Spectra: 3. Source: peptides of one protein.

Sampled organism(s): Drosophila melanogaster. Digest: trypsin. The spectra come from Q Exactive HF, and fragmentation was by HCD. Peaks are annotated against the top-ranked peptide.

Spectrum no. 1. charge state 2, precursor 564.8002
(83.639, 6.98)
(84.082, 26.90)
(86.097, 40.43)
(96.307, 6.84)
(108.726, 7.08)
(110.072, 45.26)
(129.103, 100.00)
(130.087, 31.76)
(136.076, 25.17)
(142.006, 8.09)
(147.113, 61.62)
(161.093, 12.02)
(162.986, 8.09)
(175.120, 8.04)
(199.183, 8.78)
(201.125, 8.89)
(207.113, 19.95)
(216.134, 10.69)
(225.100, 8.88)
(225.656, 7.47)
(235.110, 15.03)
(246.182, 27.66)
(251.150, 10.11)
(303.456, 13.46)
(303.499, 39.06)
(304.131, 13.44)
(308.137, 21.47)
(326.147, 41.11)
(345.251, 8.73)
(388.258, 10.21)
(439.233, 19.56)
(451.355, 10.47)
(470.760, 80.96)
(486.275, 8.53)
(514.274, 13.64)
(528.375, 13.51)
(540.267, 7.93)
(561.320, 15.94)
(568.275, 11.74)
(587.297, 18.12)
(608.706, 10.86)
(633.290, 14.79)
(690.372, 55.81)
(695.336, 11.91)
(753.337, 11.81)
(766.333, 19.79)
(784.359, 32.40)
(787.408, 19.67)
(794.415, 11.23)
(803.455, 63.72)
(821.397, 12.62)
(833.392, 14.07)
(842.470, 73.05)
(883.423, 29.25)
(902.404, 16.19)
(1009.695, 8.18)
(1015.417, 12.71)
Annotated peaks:
m/z 147.113: y1 +K
m/z 246.182: y2 +V
m/z 345.251: y3 +V
m/z 561.320: y5 +SE
m/z 690.372: y6 +E
m/z 803.455: y7 +L
m/z 470.760: y8²⁺ +H
m/z 514.274: y9²⁺ +S
m/z 326.147: b3 +TSH
m/z 439.233: b4 +L
m/z 568.275: b5 +E
m/z 784.359: b7 +SE
m/z 883.423: b8 +V
m/z 129.103: y1-H2O
m/z 130.087: y1-NH3
m/z 308.137: b3-H2O
m/z 766.333: b7-H2O
m/z 161.093: a2
m/z 225.100: internal SH
m/z 251.150: internal HL
m/z 84.082: imm K-NH3
m/z 86.097: imm L/I
m/z 110.072: imm H
Suggested sequence: TSHLESEVVK, high, 99%

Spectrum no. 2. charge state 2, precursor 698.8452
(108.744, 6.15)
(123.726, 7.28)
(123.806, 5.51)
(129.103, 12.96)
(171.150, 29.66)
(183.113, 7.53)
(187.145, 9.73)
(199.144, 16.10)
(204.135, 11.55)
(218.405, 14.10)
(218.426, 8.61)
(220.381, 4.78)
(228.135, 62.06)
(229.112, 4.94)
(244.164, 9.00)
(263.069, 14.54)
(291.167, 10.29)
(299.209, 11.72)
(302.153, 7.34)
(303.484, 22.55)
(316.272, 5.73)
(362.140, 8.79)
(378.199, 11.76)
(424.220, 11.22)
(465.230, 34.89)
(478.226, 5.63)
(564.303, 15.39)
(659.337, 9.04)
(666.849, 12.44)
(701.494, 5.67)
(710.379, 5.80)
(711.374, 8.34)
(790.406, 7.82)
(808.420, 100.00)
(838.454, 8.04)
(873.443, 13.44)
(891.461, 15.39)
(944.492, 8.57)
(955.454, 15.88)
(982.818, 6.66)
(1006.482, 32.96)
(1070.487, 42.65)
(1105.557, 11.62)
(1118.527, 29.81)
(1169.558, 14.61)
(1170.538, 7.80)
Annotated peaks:
m/z 204.135: y2 +GK
m/z 291.167: y3 +S
m/z 378.199: y4 +S
m/z 465.230: y5 +S
m/z 564.303: y6 +V
m/z 711.374: y7 +F
m/z 808.420: y8 +P
m/z 955.454: y9 +M[Oxidation]
m/z 478.226: y9²⁺
m/z 1070.487: y10 +D
m/z 1169.558: y11 +V
m/z 228.135: b3 +AGV
m/z 129.103: y1-H2O
m/z 790.406: y8-H2O
m/z 891.461: y9-CH4SO
m/z 1006.482: y10-CH4SO
m/z 1105.557: y11-CH4SO
m/z 424.220: b5-H2O
m/z 171.150: internal VV-CO
m/z 199.144: internal VV
m/z 263.069: internal DM[Oxidation]
m/z 362.140: internal VDM[Oxidation]
Suggested sequence: AGVVDM[Oxidation]PFVSSSGK, high, 99%

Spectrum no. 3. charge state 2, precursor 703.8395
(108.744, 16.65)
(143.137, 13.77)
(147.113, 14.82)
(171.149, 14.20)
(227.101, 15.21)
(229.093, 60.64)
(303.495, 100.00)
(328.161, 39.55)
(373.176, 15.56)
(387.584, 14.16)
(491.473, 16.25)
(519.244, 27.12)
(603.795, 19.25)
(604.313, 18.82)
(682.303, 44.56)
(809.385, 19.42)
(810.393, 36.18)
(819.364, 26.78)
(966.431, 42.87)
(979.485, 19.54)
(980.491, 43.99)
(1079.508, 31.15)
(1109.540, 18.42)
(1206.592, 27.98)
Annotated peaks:
m/z 147.113: y1 +K
m/z 519.244: y5
m/z 682.303: y6 +Y
m/z 819.364: y7 +H
m/z 966.431: y8 +F
m/z 1079.508: y9 +L
m/z 229.093: b2 +NN
m/z 328.161: b3 +V
m/z 373.176: y3-H2O
Suggested sequence: NNVLFHYGAEDK, high, 99%

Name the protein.
LD42035p (Dmel\CG5126, Q9VPY7).

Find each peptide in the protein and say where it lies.
TSHLESEVVK (106-115), AGVVDMPFVSSSGK (193-206), NNVLFHYGAEDK (286-297).

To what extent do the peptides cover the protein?
8% (36 of 455 residues).